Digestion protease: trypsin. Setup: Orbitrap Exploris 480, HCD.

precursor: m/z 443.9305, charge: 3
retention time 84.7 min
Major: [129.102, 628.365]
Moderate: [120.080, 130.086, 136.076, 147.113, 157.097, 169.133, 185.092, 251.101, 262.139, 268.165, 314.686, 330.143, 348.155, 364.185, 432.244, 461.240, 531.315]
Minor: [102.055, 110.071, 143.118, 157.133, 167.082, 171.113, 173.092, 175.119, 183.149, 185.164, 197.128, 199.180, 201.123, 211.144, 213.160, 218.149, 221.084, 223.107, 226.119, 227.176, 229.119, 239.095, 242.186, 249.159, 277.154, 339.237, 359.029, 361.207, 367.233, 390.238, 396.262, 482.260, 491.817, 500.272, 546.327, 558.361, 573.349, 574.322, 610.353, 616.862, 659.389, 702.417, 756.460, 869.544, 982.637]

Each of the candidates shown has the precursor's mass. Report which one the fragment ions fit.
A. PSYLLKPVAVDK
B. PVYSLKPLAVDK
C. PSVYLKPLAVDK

A. Matched ions (b and y): 18 for A, 6 for B and 7 for C.

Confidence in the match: firm, 99%
Assignments: y(1)-H2O = 129.10 | y(1)-NH3 = 130.09 | immonium Y = 136.08 | internal-VA-CO = 143.12 | y(1) = 147.11 | a(2) = 157.10 | b(2)-H2O = 167.08 | internal-PV-CO = 169.13 | internal-VA = 171.11 | b(2) = 185.09 | internal-PV = 197.13 | internal-LL-CO = 199.18 | internal-SY-CO = 223.11 | internal-LL = 227.18 | internal-LK = 242.19 | internal-YL-CO = 249.16 | internal-SY = 251.10 | y(2) = 262.14 | internal-PVA = 268.17 | internal-YL = 277.15 | y(6)++ = 314.69 | b(3)-H2O = 330.14 | internal-LKP = 339.24 | b(3) = 348.16 | y(3) = 361.21 | internal-SYL = 364.19 | internal-PVAV = 367.23 | internal-YLL = 390.24 | internal-KPVA = 396.26 | y(4) = 432.24 | b(4) = 461.24 | internal-PVAVD = 482.26 | y(9)++ = 491.82 | y(5) = 531.32 | a(5) = 546.33 | y(10)++ = 573.35 | b(5) = 574.32 | y(6)-H2O = 610.35 | y(11)++ = 616.86 | y(6) = 628.37 | b(6) = 702.42 | y(7) = 756.46 | y(8) = 869.54 | y(9) = 982.64